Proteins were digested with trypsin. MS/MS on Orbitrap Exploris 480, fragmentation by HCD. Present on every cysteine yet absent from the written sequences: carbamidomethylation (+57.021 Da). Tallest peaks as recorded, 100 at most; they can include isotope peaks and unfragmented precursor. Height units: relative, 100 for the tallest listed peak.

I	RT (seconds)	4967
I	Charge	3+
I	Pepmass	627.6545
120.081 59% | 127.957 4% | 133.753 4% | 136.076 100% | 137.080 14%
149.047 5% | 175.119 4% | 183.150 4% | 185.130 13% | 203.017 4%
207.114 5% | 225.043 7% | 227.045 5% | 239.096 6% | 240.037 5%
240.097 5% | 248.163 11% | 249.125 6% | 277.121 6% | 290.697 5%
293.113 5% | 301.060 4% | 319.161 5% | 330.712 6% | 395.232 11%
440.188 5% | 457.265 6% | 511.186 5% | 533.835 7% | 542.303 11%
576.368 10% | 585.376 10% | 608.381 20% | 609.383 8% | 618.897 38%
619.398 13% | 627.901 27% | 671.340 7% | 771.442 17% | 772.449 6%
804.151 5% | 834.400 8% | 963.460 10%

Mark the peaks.
248.163 [y2] | 395.232 [y3] | 542.303 [y4] | 671.340 [y5] | 834.400 [y6] | 963.460 [y7] | 608.381 [b6] | 771.442 [b7] | 185.130 [internal IA] | 249.125 [internal FT] | 277.121 [internal FE] | 293.113 [internal EY] | 440.188 [internal YFE] | 120.081 [F immonium] | 136.076 [Y immonium] | 137.080 [Y immonium isotope] | 609.383 [b6 isotope] | 772.449 [b7 isotope]

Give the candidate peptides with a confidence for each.
TPKPIAYFEYEFFTK (99%)